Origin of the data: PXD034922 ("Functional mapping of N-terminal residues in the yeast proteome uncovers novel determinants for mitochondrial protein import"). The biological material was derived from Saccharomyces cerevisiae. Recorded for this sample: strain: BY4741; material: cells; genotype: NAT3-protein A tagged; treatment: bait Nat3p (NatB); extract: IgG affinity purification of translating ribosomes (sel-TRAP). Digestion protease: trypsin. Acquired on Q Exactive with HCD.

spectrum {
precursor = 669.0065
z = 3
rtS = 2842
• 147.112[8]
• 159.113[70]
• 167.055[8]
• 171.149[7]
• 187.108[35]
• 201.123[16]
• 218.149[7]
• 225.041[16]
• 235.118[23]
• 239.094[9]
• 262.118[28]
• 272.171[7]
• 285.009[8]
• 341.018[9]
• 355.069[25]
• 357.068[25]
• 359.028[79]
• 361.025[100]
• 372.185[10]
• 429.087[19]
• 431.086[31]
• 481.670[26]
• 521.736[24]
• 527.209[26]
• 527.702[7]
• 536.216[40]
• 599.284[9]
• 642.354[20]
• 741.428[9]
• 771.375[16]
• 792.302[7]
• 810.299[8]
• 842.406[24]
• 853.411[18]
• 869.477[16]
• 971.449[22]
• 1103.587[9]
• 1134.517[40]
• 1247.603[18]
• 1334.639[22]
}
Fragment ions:
m/z 159.113: a2
m/z 187.108: b2
m/z 372.185: internal ISGN
m/z 599.284: y5
m/z 771.375: y7
m/z 842.406: y8
m/z 853.411: y16^2+
m/z 971.449: y9
m/z 1134.517: y10
m/z 1247.603: y11
m/z 1334.639: y12
Match: SVISGNLSLYEATAASHER [confident]
Modifications: none; Chemical formula: C85H137N25O31; Monoisotopic mass: 2003.9912 Da; Precursor mass error: +3.2 ppm; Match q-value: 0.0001; Source protein: Cop9 signalosome complex subunit 12 (CSN12, P47130); Residues: 306-324; Protein's organism: Saccharomyces cerevisiae; Residues whose order the peaks leave open: S1-V2, S4-L7, T13-A14, A15-R19